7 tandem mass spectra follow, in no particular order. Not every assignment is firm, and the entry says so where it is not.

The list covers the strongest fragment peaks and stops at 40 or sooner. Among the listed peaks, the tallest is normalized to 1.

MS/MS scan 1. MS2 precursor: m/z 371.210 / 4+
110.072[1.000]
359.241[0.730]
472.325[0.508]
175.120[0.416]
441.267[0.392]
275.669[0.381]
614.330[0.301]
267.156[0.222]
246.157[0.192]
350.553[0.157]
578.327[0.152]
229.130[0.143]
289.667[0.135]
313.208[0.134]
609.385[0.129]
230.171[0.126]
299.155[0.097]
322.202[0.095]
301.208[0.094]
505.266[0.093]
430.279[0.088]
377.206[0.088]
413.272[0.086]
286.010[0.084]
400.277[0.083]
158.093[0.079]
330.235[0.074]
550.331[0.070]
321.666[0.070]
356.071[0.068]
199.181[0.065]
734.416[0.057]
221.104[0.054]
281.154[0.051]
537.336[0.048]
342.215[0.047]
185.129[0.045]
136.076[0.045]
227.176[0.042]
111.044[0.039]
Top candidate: (+229.16)-AVHTNYHAALR (98%)
Explained intensity: 41%
Fragment assignments: 110.072 [imm(H)]; 359.241 [y(3)]; 175.120 [y(1)]; 230.171 [tag ion]; 301.208 [b(1)]; 430.279 [y(4)]; 400.277 [b(2)]; 158.093 [y(1)-NH3]; 734.416 [b(5)-H2O]; 537.336 [b(3)]; 342.215 [y(3)-NH3]; 136.076 [imm(Y)]

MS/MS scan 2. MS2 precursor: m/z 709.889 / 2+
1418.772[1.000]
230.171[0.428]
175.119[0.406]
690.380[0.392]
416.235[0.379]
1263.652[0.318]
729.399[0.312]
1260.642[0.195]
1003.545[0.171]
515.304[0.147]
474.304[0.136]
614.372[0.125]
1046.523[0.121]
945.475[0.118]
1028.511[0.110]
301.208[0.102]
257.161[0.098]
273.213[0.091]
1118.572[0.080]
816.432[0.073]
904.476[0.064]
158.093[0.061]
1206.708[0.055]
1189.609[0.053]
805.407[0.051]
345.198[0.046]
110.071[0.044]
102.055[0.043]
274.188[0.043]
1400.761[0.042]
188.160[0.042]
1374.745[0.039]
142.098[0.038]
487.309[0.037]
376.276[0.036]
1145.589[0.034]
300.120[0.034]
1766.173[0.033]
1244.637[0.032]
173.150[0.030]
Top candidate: (+229.16)-ADVVDSETVVR (99%)
Explained intensity: 82%
Fragment assignments: 1418.772 [prec]; 230.171 [tag ion]; 175.119 [y(1)]; 690.380 [y(6)]; 416.235 [b(2)]; 729.399 [b(5)]; 1003.545 [y(9)]; 515.304 [b(3)]; 474.304 [y(4)]; 614.372 [b(4)]; 1046.523 [b(8)]; 945.475 [b(7)]; 1028.511 [b(8)-H2O]; 301.208 [b(1)]; 257.161 [y(2)-NH3]; 273.213 [a(1)]; 1118.572 [y(10)]; 816.432 [b(6)]; 904.476 [y(8)]; 158.093 [y(1)-NH3]; 805.407 [y(7)]; 102.055 [imm(E)]; 274.188 [y(2)]; 487.309 [a(3)]; 1145.589 [b(9)]

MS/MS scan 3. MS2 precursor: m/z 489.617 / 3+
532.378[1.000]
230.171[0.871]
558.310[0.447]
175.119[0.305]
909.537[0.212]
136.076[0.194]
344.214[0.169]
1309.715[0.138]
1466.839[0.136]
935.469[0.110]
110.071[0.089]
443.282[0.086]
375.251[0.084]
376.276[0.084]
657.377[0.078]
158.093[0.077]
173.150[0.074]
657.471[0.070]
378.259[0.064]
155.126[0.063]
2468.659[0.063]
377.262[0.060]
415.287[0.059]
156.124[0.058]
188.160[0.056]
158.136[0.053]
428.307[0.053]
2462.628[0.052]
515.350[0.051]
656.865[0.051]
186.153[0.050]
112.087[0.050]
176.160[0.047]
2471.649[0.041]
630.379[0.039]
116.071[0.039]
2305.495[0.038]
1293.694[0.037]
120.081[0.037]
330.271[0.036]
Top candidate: (+229.16)-NVDVYDK(+229.16)R (99%)
Explained intensity: 73%
Fragment assignments: 532.378 [y(2)]; 230.171 [tag ion]; 558.310 [b(3)]; 175.119 [y(1)]; 909.537 [y(5)]; 136.076 [imm(Y)]; 344.214 [b(1)]; 1466.839 [prec]; 935.469 [b(6)]; 443.282 [b(2)]; 657.377 [b(4)]; 158.093 [y(1)-NH3]; 415.287 [a(2)]; 515.350 [y(2)-NH3]; 112.087 [imm(R-NH3)]; 630.379 [y(3)-NH3]

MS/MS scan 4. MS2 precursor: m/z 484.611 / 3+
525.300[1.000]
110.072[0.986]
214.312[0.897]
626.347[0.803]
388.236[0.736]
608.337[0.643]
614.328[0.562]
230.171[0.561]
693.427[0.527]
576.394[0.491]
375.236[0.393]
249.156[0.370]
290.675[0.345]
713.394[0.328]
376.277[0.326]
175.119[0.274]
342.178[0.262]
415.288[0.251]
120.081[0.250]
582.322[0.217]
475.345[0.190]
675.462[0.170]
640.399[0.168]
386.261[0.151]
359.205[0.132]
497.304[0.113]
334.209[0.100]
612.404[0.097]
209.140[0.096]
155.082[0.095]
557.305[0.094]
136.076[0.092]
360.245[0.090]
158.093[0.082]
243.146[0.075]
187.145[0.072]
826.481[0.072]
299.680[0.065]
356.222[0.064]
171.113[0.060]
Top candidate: (+229.16)-SAHTLVGPTPSR (99%)
Explained intensity: 56%
Fragment assignments: 525.300 [b(3)]; 110.072 [imm(H)]; 626.347 [b(4)]; 388.236 [b(2)]; 608.337 [b(4)-H2O]; 614.328 [y(6)]; 230.171 [tag ion]; 713.394 [y(7)]; 175.119 [y(1)]; 342.178 [y(3)-NH3]; 359.205 [y(3)]; 497.304 [a(3)]; 155.082 [internal GP]; 557.305 [y(5)]; 360.245 [a(2)]; 158.093 [y(1)-NH3]; 826.481 [y(8)]

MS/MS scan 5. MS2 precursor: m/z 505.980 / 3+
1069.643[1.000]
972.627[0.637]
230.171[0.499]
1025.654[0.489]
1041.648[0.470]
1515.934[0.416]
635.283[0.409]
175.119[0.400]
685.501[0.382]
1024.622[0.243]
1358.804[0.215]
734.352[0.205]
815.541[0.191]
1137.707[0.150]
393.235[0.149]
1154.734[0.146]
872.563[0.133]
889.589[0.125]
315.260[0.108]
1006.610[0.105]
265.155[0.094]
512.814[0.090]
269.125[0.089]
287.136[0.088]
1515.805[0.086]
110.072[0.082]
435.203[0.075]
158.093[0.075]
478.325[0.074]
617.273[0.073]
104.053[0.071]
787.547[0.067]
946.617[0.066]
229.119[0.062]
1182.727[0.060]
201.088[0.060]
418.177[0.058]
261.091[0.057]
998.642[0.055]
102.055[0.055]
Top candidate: (+229.16)-AAIEEIK(+229.16)QR (60%) or something unlisted (40%)
Fragment assignments: 230.171 [tag ion]; 1515.934 [prec]; 175.119 [y(1)]; 158.093 [y(1)-NH3]; 102.055 [imm(E)]

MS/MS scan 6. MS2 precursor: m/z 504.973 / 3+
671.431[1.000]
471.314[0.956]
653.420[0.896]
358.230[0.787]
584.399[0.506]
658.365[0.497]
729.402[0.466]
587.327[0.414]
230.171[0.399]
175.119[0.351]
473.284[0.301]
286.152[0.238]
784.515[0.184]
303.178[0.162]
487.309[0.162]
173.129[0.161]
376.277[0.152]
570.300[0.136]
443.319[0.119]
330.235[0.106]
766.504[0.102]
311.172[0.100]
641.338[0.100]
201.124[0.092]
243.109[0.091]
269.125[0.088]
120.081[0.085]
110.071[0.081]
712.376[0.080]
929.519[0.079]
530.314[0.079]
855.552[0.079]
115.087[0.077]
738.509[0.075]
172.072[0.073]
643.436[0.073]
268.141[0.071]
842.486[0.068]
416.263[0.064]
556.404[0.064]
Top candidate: (+229.16)-QLLSLAANGIQR (99%)
Explained intensity: 90%
Fragment assignments: 671.431 [b(4)]; 471.314 [b(2)]; 653.420 [b(4)-H2O]; 358.230 [b(1)]; 584.399 [b(3)]; 658.365 [y(6)]; 729.402 [y(7)]; 587.327 [y(5)]; 230.171 [tag ion]; 175.119 [y(1)]; 473.284 [y(4)]; 286.152 [y(2)-NH3]; 784.515 [b(5)]; 303.178 [y(2)]; 173.129 [internal LS-CO]; 570.300 [y(5)-NH3]; 443.319 [a(2)]; 330.235 [a(1)]; 766.504 [b(5)-H2O]; 641.338 [y(6)-NH3]; 201.124 [internal LS]; 243.109 [internal ANG]; 712.376 [y(7)-NH3]; 929.519 [y(9)]; 855.552 [b(6)]; 172.072 [internal NG]; 643.436 [a(4)]; 842.486 [y(8)]; 416.263 [y(3)]; 556.404 [a(3)]

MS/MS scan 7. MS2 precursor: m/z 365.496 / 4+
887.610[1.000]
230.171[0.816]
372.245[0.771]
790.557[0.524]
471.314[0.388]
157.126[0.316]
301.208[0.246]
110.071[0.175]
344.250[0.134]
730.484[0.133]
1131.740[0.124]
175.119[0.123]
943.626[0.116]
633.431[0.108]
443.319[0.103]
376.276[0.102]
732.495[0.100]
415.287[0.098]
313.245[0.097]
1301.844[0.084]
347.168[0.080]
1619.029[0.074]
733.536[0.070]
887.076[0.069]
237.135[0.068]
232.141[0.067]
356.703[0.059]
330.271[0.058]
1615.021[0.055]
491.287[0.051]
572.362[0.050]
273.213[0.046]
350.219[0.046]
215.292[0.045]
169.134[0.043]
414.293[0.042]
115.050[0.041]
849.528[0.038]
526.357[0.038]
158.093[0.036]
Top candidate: (+229.16)-AAVTPGK(+229.16)K(+229.16) (99%)
Explained intensity: 66%
Fragment assignments: 887.610 [y(4)]; 230.171 [tag ion]; 372.245 [b(2)]; 790.557 [y(3)]; 471.314 [b(3)]; 301.208 [b(1)]; 344.250 [a(2)]; 443.319 [a(3)]; 376.276 [y(1)]; 415.287 [internal GK(+229.16)]; 733.536 [y(2)]; 572.362 [b(4)]; 273.213 [a(1)]

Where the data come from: The biological source of the sample is Homo sapiens. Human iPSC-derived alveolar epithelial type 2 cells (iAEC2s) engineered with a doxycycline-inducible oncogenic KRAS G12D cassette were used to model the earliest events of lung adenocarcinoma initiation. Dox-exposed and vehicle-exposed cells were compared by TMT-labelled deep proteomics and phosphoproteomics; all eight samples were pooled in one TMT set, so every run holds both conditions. The protease here was trypsin. MS/MS acquired on Q Exactive HF-X. Fragments with a clear isotope pattern were recalculated as singly charged ions.